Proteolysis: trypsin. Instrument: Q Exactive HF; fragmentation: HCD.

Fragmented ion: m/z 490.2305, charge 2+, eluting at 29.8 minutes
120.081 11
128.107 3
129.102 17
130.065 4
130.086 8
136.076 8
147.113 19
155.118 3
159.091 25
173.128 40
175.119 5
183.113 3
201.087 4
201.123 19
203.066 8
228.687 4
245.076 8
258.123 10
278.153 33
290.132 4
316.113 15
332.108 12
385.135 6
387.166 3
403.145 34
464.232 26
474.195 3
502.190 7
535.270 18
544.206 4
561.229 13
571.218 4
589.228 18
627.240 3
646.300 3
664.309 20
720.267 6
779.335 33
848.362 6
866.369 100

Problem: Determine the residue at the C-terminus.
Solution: Lysine (K).

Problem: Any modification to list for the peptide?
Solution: The answer is no.

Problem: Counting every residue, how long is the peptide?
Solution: Peptide length = 8 residues.

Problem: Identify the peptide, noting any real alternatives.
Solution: ISDEAWMK, probability 99%

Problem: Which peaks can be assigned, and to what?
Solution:
- 129.102: y1-H2O+
- 130.086: y1-NH3+
- 147.113: y1+
- 159.091: W immonium
- 173.128: a2+
- 183.113: b2-H2O+
- 201.087: internal-EA
- 201.123: b2+
- 203.066: internal-SD
- 245.076: internal-DE
- 258.123: internal-AW
- 278.153: y2+
- 316.113: internal-DEA
- 332.108: internal-SDE
- 387.166: internal-EAW
- 403.145: internal-SDEA
- 464.232: y3+
- 502.190: internal-DEAW
- 535.270: y4+
- 646.300: y5-H2O+
- 664.309: y5+
- 779.335: y6+
- 848.362: y7-H2O+
- 866.369: y7+

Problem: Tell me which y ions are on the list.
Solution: y1, y2, y3, y4, y5, y6 and y7.

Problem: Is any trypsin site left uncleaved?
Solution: No, none.

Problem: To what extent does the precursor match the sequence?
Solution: The deviation from the calculated m/z of 490.2313 is -1.7 ppm.

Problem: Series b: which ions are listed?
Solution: b2.